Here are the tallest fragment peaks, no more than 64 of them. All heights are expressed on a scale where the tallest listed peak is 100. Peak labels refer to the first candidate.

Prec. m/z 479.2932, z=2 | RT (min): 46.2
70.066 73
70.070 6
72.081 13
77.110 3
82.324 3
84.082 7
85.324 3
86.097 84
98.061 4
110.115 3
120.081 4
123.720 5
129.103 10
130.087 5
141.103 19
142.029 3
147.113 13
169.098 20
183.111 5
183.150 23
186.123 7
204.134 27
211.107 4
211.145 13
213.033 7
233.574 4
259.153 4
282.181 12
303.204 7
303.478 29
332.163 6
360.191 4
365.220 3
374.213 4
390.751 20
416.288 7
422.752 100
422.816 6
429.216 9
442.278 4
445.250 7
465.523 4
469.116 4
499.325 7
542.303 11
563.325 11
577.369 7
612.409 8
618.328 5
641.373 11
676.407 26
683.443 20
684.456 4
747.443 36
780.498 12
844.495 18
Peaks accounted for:
147.113,y1
204.134,y2
303.204,y3
416.288,y4
563.325,y5
676.407,y6
747.443,y7
844.495,y8
422.752,y8^2+
211.145,b2
282.181,b3
542.303,b5
129.103,y1-H2O
130.087,y1-NH3
186.123,y2-H2O
499.325,y5-CH4SO
612.409,y6-CH4SO
683.443,y7-CH4SO
780.498,y8-CH4SO
390.751,y8-CH4SO^2+
183.150,a2
141.103,internal PA-CO
169.098,internal PA
332.163,internal AIM[+15.9949]
374.213,internal IM[+15.9949]L
429.216,internal PAIM[+15.9949]
445.250,internal AIM[+15.9949]L
641.373,internal PAIM[+15.9949]LV
70.066,imm. P
72.081,imm. V
84.082,imm. K-NH3
86.097,imm. L/I
Ranking:
#1 LPAIM[+15.9949]LVGK, confident, 99%
Matched intensity: 83%
Bond coverage: 8 of 8
Neutral mass: 956.572 Da
Order taken from the database: none

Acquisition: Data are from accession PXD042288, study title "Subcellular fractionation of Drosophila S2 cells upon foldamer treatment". organism=Drosophila melanogaster. The sample: material: cultured cells; medium: Schneider's Drosophila medium; time: 48 h. The peptides result from digestion with trypsin. Acquisition: HCD on Q Exactive HF.